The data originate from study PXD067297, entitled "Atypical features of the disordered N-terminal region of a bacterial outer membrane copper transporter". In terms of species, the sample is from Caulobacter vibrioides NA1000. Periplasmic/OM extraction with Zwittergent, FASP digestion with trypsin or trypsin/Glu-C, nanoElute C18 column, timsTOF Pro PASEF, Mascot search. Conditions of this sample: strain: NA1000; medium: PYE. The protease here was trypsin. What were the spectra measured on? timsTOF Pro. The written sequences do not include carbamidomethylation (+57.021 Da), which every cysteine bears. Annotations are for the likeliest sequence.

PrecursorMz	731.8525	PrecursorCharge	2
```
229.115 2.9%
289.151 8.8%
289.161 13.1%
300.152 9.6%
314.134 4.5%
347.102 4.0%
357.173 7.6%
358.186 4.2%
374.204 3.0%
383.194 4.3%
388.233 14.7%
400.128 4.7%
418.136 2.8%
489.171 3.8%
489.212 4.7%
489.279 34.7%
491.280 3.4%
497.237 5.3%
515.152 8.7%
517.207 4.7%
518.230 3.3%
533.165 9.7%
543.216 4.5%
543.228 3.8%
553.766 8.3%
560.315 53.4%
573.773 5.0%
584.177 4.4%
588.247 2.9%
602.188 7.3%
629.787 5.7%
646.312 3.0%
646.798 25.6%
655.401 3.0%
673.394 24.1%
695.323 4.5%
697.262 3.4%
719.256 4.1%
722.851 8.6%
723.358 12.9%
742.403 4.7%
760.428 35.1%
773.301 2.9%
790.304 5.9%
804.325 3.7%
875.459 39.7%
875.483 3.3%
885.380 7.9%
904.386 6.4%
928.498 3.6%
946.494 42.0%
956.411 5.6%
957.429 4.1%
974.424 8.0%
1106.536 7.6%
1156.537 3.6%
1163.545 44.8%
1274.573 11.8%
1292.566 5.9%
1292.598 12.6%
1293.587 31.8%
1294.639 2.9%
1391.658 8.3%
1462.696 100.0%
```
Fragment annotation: 1462.696: precursor, 560.315: y5, 1163.545: y11, 946.494: y9, 875.459: y8, 760.428: y7, 489.279: y4, 646.798: y12^2, 673.394: y6, 388.233: y3, 289.161: y2, 723.358: precursor-H2O^2 13C, 1292.598: y12, 1274.573: y12-H2O, 300.152: b3, 722.851: precursor-H2O^2, 553.766: y10^2, 1391.658: y13, 974.424: b10, 885.380: b9-H2O, 357.173: b4, 1106.536: y10, 790.304: b8, 956.411: b10-H2O, 573.773: y11-NH3^2, 517.207: b5, 489.212: a5, 347.102: int. EGC, 928.498: y9-H2O, 1156.537: b12-H2O, 588.247: b6, 418.136: int. EGCA
Suggested sequence: AVEGCADSLATVNR
Chance of being right: 0.99
Modifications: only the fixed ones | Formula: C58H99N19O23S | Theoretical neutral mass: 1461.6882 Da | Share of listed intensity explained: 76% | Bonds covered: 12 of 13 | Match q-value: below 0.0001 | From protein: Glucokinase (glk, B8GXA8) | Organism: Caulobacter vibrioides